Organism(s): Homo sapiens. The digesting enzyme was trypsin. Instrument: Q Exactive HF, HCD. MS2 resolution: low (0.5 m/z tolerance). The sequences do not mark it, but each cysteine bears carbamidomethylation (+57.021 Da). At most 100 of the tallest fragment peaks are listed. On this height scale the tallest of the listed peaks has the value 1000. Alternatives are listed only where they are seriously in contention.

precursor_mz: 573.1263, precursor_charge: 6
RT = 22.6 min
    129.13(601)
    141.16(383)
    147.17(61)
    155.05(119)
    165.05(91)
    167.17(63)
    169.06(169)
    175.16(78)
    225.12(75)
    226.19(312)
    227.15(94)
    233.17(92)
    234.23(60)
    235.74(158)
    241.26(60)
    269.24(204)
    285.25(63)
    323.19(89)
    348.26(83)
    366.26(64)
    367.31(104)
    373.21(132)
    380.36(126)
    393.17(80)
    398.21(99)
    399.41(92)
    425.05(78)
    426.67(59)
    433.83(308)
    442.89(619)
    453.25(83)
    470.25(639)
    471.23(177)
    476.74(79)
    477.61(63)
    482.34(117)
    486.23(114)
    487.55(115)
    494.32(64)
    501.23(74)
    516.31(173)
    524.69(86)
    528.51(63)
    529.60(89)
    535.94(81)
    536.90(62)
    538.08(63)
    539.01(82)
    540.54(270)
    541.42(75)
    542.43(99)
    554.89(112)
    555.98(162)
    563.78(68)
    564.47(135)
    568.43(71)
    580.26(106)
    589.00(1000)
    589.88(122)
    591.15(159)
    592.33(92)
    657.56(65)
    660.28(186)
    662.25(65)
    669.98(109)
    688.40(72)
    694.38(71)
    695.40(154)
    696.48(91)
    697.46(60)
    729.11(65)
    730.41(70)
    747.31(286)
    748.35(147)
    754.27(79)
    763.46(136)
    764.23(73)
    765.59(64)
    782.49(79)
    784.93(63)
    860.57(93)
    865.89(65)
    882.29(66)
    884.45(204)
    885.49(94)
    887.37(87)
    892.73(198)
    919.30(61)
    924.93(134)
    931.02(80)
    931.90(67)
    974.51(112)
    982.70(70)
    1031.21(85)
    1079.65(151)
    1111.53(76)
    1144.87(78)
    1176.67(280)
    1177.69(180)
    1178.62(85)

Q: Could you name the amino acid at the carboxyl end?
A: R, that is, arginine.

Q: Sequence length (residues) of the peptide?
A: A total of 35 residues.

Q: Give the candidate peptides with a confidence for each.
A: APPKPGNPPPGHPGGQSSSGTSQHPPSLSPKPPTR
Estimated confidence: 99%

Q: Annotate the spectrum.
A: 141.16 a2 | 169.06 b2 | 175.16 y1 | 235.74 y4++ | 348.26 y6++ | 366.26 a4 | 373.21 y3 | 380.36 b8++ | 453.25 y4-NH3 | 470.25 y4 | 471.23 y4 13C | 540.54 y10++ | 589.00 y11++ | 662.25 b7 | 695.40 y6 | 696.48 y6 13C | 782.49 y7 | 887.37 y17++ | 892.73 y27+++ | 931.02 y18++ | 974.51 y19++ | 982.70 y9 | 1079.65 y10 | 1176.67 y11 | 1177.69 y11 13C

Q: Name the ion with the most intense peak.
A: m/z 589.00 is labelled y11++, which refers to the last 11 residues (PPSLSPKPPTR), charge 2+.

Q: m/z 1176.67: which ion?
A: The identity of the m/z 1176.67 peak is y11: the last 11 residues (PPSLSPKPPTR), charge 1+.